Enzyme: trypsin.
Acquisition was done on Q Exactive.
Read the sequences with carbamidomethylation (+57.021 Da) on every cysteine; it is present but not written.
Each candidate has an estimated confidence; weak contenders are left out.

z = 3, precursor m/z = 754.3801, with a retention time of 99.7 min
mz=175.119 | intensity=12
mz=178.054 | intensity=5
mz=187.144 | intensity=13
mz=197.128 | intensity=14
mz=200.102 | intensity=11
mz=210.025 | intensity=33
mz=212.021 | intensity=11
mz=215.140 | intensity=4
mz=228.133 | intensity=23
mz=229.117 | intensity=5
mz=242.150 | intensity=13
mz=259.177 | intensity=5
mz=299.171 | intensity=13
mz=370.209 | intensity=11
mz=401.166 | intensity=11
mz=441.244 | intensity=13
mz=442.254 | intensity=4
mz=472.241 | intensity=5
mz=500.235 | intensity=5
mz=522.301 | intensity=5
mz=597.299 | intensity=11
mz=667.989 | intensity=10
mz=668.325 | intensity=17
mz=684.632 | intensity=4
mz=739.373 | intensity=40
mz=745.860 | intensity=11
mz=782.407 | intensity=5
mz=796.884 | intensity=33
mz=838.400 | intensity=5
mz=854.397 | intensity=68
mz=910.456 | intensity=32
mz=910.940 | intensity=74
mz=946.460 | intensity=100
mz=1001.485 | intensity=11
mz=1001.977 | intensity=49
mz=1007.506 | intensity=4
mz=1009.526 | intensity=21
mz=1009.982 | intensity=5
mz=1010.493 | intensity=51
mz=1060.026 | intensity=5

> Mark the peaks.
| m/z | ion |
|---|---|
| 175.119 | y1 |
| 522.301 | y4 |
| 597.299 | y10(2+) |
| 739.373 | y13(2+) |
| 796.884 | y14(2+) |
| 854.397 | y15(2+) |
| 910.940 | y16(2+) |
| 946.460 | y17(2+) |
| 1010.493 | y18(2+) |
| 1060.026 | y19(2+) |
| 242.150 | b3 |
| 370.209 | b4 |
| 441.244 | b5 |
| 1001.485 | y18-H2O(2+) |
| 1001.977 | y18-NH3(2+) |
| 838.400 | b9-NH3 |
| 200.102 | internal-QA |
| 228.133 | internal-VQ |
| 299.171 | internal-AVQ |

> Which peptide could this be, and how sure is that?
AAVQAIDDANVGEREAEVFTR
Chance of being right: 99%
Likely interfering peptide: VEGDVVGAYLHGHR, charge 2, m/z 754.89; its peaks: b2 229.117, b4 401.166, b5 500.235, y6 782.407, y9 1009.526